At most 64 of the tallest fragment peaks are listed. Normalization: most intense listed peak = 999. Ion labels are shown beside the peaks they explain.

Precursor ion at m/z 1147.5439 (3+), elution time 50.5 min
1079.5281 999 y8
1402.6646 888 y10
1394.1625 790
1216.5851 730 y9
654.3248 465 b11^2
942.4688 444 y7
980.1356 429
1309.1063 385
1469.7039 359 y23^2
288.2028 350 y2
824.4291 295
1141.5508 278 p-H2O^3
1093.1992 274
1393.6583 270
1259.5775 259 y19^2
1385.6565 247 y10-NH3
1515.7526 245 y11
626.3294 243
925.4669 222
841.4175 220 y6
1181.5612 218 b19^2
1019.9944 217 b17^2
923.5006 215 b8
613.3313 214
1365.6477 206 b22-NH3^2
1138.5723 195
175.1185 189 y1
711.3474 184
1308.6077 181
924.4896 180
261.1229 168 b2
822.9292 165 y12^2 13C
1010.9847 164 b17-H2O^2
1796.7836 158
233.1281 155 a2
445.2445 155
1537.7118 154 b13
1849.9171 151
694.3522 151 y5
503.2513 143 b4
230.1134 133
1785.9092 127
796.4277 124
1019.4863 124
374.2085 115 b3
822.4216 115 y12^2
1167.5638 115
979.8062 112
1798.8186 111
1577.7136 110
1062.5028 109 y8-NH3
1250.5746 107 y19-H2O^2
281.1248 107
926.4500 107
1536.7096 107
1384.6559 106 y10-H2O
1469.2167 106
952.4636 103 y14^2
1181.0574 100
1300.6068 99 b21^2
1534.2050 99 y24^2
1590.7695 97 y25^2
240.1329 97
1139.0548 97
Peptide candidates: {"YPIEHGIITN[Ammonia-loss]WDDMEKIWHHTFYNELR": "fair"}

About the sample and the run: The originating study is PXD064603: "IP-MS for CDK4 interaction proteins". Biological source: Homo sapiens. Conditions of this sample: strain: HEK-293T; material: cells; genotype: Flag empty vector; treatment: anti-Flag immunoprecipitation; time: 48 h after transfection; extract: Flag M2-agarose pull-down, SDS-PAGE. The proteins had been digested by trypsin. Fragmentation: HCD; instrument: Orbitrap Fusion Lumos.